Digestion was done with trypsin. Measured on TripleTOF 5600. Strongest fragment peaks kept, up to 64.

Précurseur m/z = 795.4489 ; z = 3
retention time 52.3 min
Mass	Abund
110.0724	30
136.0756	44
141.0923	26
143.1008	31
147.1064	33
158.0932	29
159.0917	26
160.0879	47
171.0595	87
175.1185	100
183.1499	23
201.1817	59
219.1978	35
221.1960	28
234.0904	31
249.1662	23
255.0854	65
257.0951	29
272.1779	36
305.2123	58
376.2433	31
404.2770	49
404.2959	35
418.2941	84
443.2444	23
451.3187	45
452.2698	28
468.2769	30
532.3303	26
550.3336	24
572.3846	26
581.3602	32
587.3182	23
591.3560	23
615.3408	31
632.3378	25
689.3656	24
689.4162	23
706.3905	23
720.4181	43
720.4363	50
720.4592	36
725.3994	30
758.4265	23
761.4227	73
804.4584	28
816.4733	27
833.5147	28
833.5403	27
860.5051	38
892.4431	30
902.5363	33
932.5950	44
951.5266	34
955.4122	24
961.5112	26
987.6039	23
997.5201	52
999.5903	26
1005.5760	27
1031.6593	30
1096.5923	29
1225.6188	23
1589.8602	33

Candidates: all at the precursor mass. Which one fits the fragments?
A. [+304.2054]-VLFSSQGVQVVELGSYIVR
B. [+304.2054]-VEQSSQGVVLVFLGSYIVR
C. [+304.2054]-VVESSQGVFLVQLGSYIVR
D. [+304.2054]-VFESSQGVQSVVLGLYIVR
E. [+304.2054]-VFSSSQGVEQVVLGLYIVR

E.

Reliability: 0.99
What each peak is:
136.0756 → imm(Y)
158.0932 → y1-NH3
175.1185 → y1
305.2123 → cleaved tag
404.2770 → b1
550.3336 → y4
720.4363 → y6
725.3994 → b4
833.5147 → y7
932.5950 → y8
997.5201 → b7
1031.6593 → y9
1096.5923 → b8
1225.6188 → b9